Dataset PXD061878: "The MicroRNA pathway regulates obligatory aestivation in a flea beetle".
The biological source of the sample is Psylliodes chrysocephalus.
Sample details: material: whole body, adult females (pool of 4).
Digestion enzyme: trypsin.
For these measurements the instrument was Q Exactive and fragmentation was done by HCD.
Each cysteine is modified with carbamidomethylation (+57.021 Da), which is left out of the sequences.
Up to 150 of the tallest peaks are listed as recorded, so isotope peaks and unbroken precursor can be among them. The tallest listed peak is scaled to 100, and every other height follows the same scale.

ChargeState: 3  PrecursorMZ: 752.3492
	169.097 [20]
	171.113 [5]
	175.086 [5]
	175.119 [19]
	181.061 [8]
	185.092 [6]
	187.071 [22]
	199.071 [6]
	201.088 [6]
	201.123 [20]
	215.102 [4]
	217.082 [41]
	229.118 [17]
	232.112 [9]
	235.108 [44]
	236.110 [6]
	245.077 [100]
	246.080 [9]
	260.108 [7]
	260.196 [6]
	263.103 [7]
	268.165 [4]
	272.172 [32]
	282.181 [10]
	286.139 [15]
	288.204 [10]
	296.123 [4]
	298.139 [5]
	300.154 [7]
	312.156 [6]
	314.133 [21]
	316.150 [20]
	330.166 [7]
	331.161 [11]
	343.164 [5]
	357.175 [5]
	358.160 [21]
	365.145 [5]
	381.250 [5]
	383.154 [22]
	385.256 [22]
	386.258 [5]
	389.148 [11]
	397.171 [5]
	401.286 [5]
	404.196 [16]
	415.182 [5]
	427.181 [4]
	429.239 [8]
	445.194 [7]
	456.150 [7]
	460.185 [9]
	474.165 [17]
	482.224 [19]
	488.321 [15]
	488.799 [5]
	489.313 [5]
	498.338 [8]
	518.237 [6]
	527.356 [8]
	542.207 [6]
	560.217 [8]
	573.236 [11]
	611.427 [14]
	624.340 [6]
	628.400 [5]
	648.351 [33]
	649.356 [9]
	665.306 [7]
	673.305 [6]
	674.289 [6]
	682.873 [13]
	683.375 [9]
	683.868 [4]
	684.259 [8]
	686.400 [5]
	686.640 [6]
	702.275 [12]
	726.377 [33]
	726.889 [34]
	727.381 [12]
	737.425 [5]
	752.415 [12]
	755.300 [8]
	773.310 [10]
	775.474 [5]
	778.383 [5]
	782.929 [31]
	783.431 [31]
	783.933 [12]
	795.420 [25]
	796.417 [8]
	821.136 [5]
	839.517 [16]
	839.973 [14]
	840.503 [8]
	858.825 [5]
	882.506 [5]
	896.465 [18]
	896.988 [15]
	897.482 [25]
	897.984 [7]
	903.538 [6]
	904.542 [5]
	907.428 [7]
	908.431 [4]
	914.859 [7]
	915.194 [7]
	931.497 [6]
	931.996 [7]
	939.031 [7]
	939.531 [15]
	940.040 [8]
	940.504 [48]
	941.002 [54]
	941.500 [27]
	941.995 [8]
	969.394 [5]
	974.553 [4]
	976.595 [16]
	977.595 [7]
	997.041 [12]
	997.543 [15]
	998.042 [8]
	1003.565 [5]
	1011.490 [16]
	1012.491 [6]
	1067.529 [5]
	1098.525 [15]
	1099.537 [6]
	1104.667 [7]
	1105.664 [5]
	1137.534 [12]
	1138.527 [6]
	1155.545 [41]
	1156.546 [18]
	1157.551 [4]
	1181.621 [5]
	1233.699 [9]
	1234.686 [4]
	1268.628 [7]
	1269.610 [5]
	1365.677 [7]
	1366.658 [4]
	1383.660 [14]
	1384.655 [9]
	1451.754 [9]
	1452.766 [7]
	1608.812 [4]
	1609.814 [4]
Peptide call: (+27.99)-VGECVEAVDLGSDTFCSLIR 80%
Measured neutral mass: 2254.026 Da
Fragment matches: 175.12 [y1], 185.09 [b2], 286.14 [a3], 288.20 [y2], 296.12 [b3-H2O], 300.15 [internal VEA], 314.13 [b3], 389.15 [internal ECV], 401.29 [y3], 415.18 [internal EAVD], 456.15 [b4-H2O], 460.19 [internal CVEA], 474.17 [b4], 488.32 [y4], 573.24 [b5], 648.35 [y5], 649.36 [y5 M+1], 684.26 [b6-H2O], 702.28 [b6], 755.30 [b7-H2O], 773.31 [b7], 778.38 [y6-NH3], 795.42 [y6], 796.42 [y6 M+1], 896.47 [y7], 969.39 [b9-H2O], 1011.49 [y8], 1012.49 [y8 M+1], 1098.53 [y9], 1099.54 [y9 M+1], 1137.53 [y10-H2O], 1155.55 [y10], 1156.55 [y10 M+1], 1157.55 [y10 M+2], 1268.63 [y11], 1383.66 [y12], 1384.66 [y12 M+1]